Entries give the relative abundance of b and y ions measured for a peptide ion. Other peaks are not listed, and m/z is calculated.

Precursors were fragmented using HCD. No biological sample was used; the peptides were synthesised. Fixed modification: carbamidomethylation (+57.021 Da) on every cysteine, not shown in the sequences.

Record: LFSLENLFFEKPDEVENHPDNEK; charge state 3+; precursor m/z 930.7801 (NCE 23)
<147.1128, 111> y1
<261.1598, 275> b2
<276.1554, 49> y2
<348.1918, 184> b3
<390.1983, 71> y3
<541.2491, 47> y9 2+
<590.3184, 78> b5
<602.2780, 210> y5
<704.3614, 82> b6
<711.8102, 167> y12 2+
<775.8577, 118> y13 2+
<817.4454, 193> b7
<840.3790, 129> y14 2+
<913.9132, 284> y15 2+
<987.4474, 999> y16 2+
<1043.9895, 124> y17 2+
<1101.0109, 265> y18 2+
<1165.5322, 254> y19 2+
<1222.0742, 87> y20 2+
<1265.5902, 594> y21 2+
<1339.1245, 98> y22 2+
<1422.6132, 86> y12

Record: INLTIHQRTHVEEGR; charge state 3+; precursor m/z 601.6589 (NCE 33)
<175.1190, 104> y1
<228.1343, 652> b2
<232.1404, 214> y2
<341.2183, 126> b3
<361.1830, 69> y3
<442.2660, 54> b4
<492.2545, 71> y8 2+
<556.2838, 252> y9 2+
<589.2940, 70> y5
<624.8132, 666> y10 2+
<681.3553, 446> y11 2+
<726.3529, 50> y6
<731.8791, 999> y12 2+
<786.4181, 107> b13 2+
<788.4211, 820> y13 2+
<845.4426, 839> y14 2+

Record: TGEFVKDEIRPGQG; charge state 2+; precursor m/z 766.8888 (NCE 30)
<159.0764, 190> b2
<288.1190, 550> b3
<358.1721, 151> y4
<435.1874, 328> b4
<514.2732, 287> y5
<534.2559, 174> b5
<549.7988, 83> y10 2+
<623.3329, 234> y11 2+
<627.3573, 171> y6
<687.8542, 115> y12 2+
<716.3650, 105> y13 2+
<756.3999, 185> y7
<777.3777, 98> b7
<871.4268, 669> y8
<999.5218, 999> y9
<1098.5902, 289> y10
<1175.6055, 132> b10

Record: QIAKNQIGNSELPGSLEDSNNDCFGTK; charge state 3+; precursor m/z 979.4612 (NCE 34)
<147.1128, 416> y1
<242.1499, 283> b2
<248.1605, 202> y2
<305.1819, 827> y3
<313.1870, 225> b3
<452.2504, 542> y4
<555.3250, 241> b5
<612.2810, 999> y5
<727.3079, 496> y6
<796.4676, 173> b7
<820.8465, 814> y15 2+
<841.3509, 404> y7
<947.9789, 255> b18 2+
<955.3938, 376> y8
<967.5320, 187> b9
<1042.4258, 812> y9
<1157.4528, 813> y10
<1286.4954, 581> y11
<1399.5795, 228> y12
<1543.6329, 350> y14
<1640.6857, 695> y15

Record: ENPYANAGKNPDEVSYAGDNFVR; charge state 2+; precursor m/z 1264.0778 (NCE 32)
<175.1190, 202> y1
<244.0928, 253> b2
<341.1456, 96> b3
<421.2558, 44> y3
<504.2089, 102> b4
<535.2987, 540> y4
<575.2460, 170> b5
<650.3256, 40> y5
<689.2889, 74> b6
<707.3471, 181> y6
<760.3260, 98> b7
<778.3842, 178> y7
<884.4185, 53> y16 2+
<919.9370, 47> y17 2+
<941.4476, 142> y8
<945.4424, 65> b9
<976.9585, 102> y18 2+
<1012.4771, 81> y19 2+
<1028.4796, 460> y9
<1059.4854, 200> b10
<1127.5480, 154> y10
<1142.5350, 447> y21 2+
<1199.5565, 49> y22 2+
<1256.5906, 366> y11
<1271.5651, 34> b12
<1371.6176, 68> y12
<1468.6703, 999> y13
<1582.7133, 414> y14
<1710.8082, 77> y15
<1767.8297, 262> y16
<1838.8668, 129> y17
<1952.9097, 98> y18

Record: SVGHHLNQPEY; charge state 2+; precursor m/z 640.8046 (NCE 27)
<182.0812, 77> y1
<187.1077, 69> b2
<244.1292, 13> b3
<311.1237, 54> y2
<373.1906, 31> b7 2+
<381.1881, 40> b4
<408.1765, 999> y3
<437.2199, 571> b8 2+
<485.7463, 192> b9 2+
<518.2470, 125> b5
<519.2436, 25> y8 2+
<547.7543, 43> y9 2+
<550.2676, 555> b10 2+
<597.2885, 6> y10 2+
<631.3311, 139> b6
<650.2780, 10> y5
<745.3740, 164> b7
<873.4326, 722> b8
<900.4210, 13> y7
<970.4854, 3> b9
<1037.4799, 6> y8
<1094.5013, 43> y9
<1099.5280, 34> b10

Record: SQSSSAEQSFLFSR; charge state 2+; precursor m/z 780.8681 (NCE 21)
<175.1190, 93> y1
<216.0979, 999> b2
<262.1510, 427> y2
<303.1299, 280> b3
<390.1619, 81> b4
<409.2194, 527> y3
<477.1940, 82> b5
<507.2562, 8> y8 2+
<522.3035, 335> y4
<548.2311, 118> b6
<586.2908, 30> y10 2+
<629.8068, 16> y11 2+
<669.3719, 219> y5
<673.3228, 292> y12 2+
<677.2737, 140> b7
<737.3521, 49> y13 2+
<756.4039, 454> y6
<805.3323, 128> b8
<884.4625, 382> y7
<892.3643, 80> b9
<1013.5051, 473> y8
<1039.4327, 70> b10
<1084.5422, 345> y9
<1152.5167, 121> b11
<1171.5742, 342> y10
<1258.6062, 311> y11
<1299.5852, 102> b12
<1345.6383, 787> y12
<1386.6172, 25> b13

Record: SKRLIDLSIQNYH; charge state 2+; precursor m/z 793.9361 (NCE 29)
<156.0768, 999> y1
<216.1343, 15> b2
<319.1401, 306> y2
<372.2354, 65> b3
<433.1830, 200> y3
<457.2769, 38> b8 2+
<485.3195, 18> b4
<513.8190, 40> b9 2+
<561.2416, 93> y4
<577.8482, 107> b10 2+
<598.4035, 88> b5
<634.8697, 173> b11 2+
<674.3256, 64> y5
<686.3726, 17> y11 2+
<713.4304, 459> b6
<716.4014, 162> b12 2+
<750.4201, 14> y12 2+
<761.3577, 87> y6
<826.5145, 113> b7
<874.4418, 164> y7
<913.5466, 105> b8
<989.4687, 48> y8
<1026.6306, 200> b9
<1102.5527, 14> y9
<1154.6892, 223> b10
<1215.6368, 32> y10
<1268.7321, 276> b11
<1431.7954, 351> b12